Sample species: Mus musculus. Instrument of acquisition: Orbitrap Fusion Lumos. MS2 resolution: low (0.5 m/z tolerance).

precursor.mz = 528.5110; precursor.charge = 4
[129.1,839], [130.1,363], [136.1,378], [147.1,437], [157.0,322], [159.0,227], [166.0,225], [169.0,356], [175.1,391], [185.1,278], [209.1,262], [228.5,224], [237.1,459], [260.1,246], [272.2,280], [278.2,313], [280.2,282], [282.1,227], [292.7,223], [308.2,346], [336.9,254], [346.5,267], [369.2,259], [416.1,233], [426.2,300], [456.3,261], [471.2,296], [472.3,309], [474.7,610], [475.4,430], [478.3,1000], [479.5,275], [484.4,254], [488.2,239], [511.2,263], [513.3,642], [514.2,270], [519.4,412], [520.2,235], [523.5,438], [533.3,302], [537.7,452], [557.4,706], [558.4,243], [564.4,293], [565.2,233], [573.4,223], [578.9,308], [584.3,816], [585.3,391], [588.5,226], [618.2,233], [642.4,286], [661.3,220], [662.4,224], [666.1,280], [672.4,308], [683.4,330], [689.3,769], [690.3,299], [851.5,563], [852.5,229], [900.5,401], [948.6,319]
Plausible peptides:
1) VHAYFAPVT(+79.97)PPPAVAGSGHR	very high, 99%
Elemental formula: C94H140N27O27P | Error: -0.0 ppm | Share of listed intensity explained: 49% | Cleavages seen: 15 of 19 | Precursor neutral mass: 2110.015 Da | Order not fixed by the main ion series: V1-H2, P7-T9, P12-A13
Peak identities:
- 584.3: y6
- 689.3: b6
- 513.3: y5
- 474.7: y10²⁺
- 851.5: y9
- 237.1: b2
- 523.5: y11²⁺
- 900.5: b18²⁺
- 175.1: y1
- 585.3: y6 M+1
- 136.1: imm Y
- 308.2: b3
- 683.4: y7
- 948.6: y10
- 533.3: b10-H3PO4²⁺
- 426.2: y9²⁺
- 690.3: b6 M+1
- 471.2: b4
- 280.2: a3
- 666.1: b13-H3PO4²⁺
- 185.1: y3²⁺
- 514.2: y5 M+1
- 209.1: a2
- 456.3: y4
- 369.2: y3
- 618.2: b5
- 852.5: y9 M+1
- 573.4: b10-H2O²⁺
- 292.7: y6²⁺
- 661.3: a6